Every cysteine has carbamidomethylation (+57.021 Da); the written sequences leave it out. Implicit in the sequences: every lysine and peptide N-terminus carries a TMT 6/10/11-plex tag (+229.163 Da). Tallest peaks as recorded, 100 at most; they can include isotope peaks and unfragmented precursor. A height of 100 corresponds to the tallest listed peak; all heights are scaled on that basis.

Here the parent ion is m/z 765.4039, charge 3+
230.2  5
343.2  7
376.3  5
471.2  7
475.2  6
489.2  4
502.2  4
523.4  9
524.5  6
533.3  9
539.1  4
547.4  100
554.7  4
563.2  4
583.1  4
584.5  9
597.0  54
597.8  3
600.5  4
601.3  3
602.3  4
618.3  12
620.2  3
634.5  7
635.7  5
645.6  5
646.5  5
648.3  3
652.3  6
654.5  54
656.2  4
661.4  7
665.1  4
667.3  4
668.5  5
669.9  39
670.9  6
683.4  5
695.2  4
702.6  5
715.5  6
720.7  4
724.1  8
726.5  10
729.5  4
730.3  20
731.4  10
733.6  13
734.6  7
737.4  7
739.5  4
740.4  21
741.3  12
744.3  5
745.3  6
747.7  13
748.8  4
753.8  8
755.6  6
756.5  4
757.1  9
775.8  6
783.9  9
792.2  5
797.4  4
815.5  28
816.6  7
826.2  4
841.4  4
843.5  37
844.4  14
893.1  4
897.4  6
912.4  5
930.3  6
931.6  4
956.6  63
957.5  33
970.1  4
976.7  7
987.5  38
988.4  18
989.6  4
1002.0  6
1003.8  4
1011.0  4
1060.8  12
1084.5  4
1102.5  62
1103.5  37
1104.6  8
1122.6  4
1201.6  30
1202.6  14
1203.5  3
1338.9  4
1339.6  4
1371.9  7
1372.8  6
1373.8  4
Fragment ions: 502.2 (y4); 987.5 (y9); 1102.5 (y10); 1201.6 (y11); 669.9 (y12^2); 726.5 (y13^2); 618.3 (y17^3); 343.2 (b1); 730.3 (b5); 843.5 (b6); 956.6 (b7); 547.4 (b8^2); 597.0 (b9^2); 654.5 (b10^2); 740.4 (b12^2); 783.9 (b13^2); 1011.0 (b17^2); 1060.8 (b18^2); 797.4 (y7-H2O); 1084.5 (y10-H2O); 815.5 (y7 or a6); 731.4 (b5 iso1); 844.4 (b6 iso1); 957.5 (b7 iso1); 988.4 (y9 iso1); 1103.5 (y10 iso1); 1202.6 (y11 iso1)
Putative peptide: LVGCAIIHVN(deam)GDSPEEVVR
Est. probability: 0.99
Formula: C96[13C]4H165N26[15N]O32S; Mass error: -1.8 ppm; Explained intensity: 65%; Bonds covered: 13 of 18; Neutral mass: 2293.190 Da; Stretches of unproven order: G3-A5, G11-D12, P14-E15, E16-V17

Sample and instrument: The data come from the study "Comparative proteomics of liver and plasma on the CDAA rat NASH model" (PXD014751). The sample material stems from Rattus norvegicus. Conditions of this sample: strain: Han Wistar (RjHan:WI); time: 12 weeks on diet; diet: CDAA and CSAA animals mixed in one TMT plex. enzyme=trypsin. Fragmentation by CID; spectra measured on Orbitrap Fusion Lumos. Low-resolution MS/MS; allow 0.5 m/z on fragment masses.